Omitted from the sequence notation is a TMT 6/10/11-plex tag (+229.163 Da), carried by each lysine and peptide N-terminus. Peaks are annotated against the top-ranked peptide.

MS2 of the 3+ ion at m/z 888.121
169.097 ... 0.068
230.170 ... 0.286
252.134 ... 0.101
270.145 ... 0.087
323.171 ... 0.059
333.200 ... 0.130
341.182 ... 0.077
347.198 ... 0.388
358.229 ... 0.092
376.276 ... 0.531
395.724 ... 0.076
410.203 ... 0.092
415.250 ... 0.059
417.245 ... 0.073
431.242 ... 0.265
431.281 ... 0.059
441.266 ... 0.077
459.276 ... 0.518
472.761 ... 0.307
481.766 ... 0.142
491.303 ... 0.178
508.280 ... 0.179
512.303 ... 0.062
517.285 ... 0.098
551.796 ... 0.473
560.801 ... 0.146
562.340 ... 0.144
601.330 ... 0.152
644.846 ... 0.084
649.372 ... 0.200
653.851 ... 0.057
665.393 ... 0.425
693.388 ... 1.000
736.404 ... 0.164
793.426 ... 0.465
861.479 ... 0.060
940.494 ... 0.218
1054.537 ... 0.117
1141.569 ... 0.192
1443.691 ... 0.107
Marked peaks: 376.276 -> y1 +K, 491.303 -> y2 +D, 562.340 -> y3 +A, 649.372 -> y4 +S, 736.404 -> y5 +S, 793.426 -> y6 +G, 940.494 -> y7 +F, 1054.537 -> y8 +N, 1141.569 -> y9 +S, 1443.691 -> y12 +SSQ, 358.229 -> b2 +GA, 459.276 -> b3 +T, 693.388 -> b5 +PH, 347.198 -> b5++, 395.724 -> b6++ +P, 861.479 -> b7 +A, 431.242 -> b7++, 481.766 -> b8++ +T, 517.285 -> b9++ +A, 560.801 -> b10++ +S, 653.851 -> b12++ +VS, 441.266 -> b3-H2O, 472.761 -> b8-H2O++, 508.280 -> b9-H2O++, 551.796 -> b10-H2O++, 601.330 -> b11-H2O++, 644.846 -> b12-H2O++, 431.281 -> a3, 665.393 -> a5, 169.097 -> int. PA, 252.134 -> int. ATP-H2O, 270.145 -> int. ATP, 341.182 -> int. PATA, 230.170 -> cleaved tag
First choice: GATPHPATASVSSQSNFGSSADK (0.99)
Molecular formula: C107[13C]8H182N30[15N]2O40
Intensity explained: 94%
Residues the ladder does not order: G1-A2, P4-H5, S13-Q14

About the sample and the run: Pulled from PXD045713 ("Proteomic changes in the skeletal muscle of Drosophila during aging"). The origin of the sample is Drosophila melanogaster. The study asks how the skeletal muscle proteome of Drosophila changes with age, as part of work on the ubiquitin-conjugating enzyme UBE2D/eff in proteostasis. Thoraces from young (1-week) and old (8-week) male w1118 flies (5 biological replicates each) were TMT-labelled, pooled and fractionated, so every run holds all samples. Experimental condition: run type: fraction series; strain: w1118; material: thorax (skeletal muscle), male; mixed conditions: age 1 week and 8 weeks; fraction: 13. Proteolysis was carried out with trypsin. The peptide ions were fragmented by HCD; the mass spectrometer was Orbitrap Fusion.